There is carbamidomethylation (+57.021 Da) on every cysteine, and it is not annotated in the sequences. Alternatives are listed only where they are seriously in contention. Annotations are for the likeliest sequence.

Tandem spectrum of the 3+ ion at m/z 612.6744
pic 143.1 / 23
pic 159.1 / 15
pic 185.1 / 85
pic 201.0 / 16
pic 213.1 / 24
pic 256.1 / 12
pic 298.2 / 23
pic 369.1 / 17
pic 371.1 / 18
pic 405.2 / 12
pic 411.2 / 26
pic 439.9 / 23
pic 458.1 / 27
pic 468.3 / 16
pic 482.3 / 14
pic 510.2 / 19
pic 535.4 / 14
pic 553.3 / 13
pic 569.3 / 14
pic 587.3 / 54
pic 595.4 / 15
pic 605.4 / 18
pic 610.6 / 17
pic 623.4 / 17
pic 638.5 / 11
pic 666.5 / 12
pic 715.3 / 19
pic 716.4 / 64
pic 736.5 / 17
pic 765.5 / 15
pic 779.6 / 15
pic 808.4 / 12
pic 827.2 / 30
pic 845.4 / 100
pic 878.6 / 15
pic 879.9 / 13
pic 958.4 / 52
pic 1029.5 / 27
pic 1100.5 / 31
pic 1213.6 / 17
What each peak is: 185.1 y1 +R[Label:13C(6)15N(4)], 371.1 y2 +W, 458.1 y3 +S, 587.3 y4 +E, 716.4 y5 +E, 845.4 y6 +E, 958.4 y7 +L, 1029.5 y8 +A, 1100.5 y9 +A, 1213.6 y10 +L, 213.1 b2 +LV, 510.2 b5 +LPS, 623.4 b6 +L, 736.5 b7 +L, 878.6 b9 +AA, 439.9 b9 2+, 569.3 y4-H2O, 605.4 b6-H2O, 298.2 a3, 482.3 a5, 595.4 a6, 159.1 W immonium
Peptide call: LVLPSLLAALEEESWR[Label:13C(6)15N(4)] (almost certain, 99%)
Modifications: a heavy SILAC label on R16
Monoisotopic mass: 1835.0068 Da
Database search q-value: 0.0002
Protein match: Stalled ribosome sensor GCN1 (GCN1, Q92616)
Protein positions: 1497-1512

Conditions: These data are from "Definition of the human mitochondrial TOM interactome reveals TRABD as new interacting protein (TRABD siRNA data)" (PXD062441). Species sampled: Homo sapiens. Conditions of this sample: strain: HEK293 Flp-In T-REx; material: whole cell lysate; medium: SILAC DMEM high glucose with 10% dialyzed FBS; time: 72 h after siRNA transfection; silac mix: TRABD siRNA versus non-targeting siRNA. Peptides were produced with trypsin as the protease. Instrument used: Orbitrap Ascend. Fragmentation used: HCD. Fragment m/z values are accurate only to about 0.5.